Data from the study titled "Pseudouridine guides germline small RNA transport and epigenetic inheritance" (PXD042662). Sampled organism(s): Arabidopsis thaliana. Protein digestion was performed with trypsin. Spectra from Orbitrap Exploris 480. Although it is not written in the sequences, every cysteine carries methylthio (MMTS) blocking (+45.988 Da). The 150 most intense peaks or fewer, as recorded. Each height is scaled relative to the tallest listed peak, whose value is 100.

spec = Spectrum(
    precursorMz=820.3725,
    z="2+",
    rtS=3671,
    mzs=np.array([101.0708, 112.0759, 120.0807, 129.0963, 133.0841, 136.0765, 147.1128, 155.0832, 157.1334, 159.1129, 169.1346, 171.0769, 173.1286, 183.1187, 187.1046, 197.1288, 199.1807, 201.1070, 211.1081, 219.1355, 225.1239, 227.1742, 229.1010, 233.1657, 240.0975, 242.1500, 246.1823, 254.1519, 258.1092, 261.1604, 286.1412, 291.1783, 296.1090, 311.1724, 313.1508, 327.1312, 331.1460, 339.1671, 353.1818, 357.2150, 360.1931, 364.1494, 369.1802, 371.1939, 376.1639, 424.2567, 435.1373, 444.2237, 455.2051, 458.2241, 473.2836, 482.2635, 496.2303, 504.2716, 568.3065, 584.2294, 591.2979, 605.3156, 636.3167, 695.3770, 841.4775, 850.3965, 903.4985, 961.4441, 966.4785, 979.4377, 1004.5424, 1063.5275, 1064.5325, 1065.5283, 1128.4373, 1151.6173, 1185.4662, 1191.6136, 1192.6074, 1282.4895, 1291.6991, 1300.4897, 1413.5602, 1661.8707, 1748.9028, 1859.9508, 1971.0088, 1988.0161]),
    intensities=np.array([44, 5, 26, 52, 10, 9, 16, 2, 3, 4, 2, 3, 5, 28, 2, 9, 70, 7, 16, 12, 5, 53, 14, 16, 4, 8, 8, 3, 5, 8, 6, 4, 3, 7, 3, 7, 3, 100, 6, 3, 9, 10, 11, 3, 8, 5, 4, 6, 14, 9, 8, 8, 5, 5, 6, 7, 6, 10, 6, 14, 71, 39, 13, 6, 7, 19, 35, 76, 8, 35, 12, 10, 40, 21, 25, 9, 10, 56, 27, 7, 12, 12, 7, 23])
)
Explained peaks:
147.1128 y1
199.1807 a2
227.1742 b2
246.1823 y2
286.1412 int. LDG
357.2150 y3-H2O
435.1373 int. LDGC
504.2716 y4
584.2294 y11-H2O(2+)
605.3156 y5
850.3965 y8
961.4441 y9-H2O
979.4377 y9
1128.4373 y10
1185.4662 y11
1282.4895 y12-H2O
1300.4897 y12
1413.5602 y13
Rank 1: LLLDGCEGGMTEEVK, probability 99%
Modifications: only the fixed ones
Elemental formula: C67H114N16O25S3
Calculated monoisotopic mass: 1638.7303 Da
Intensity explained: 30%
Neutral mass: 1638.730 Da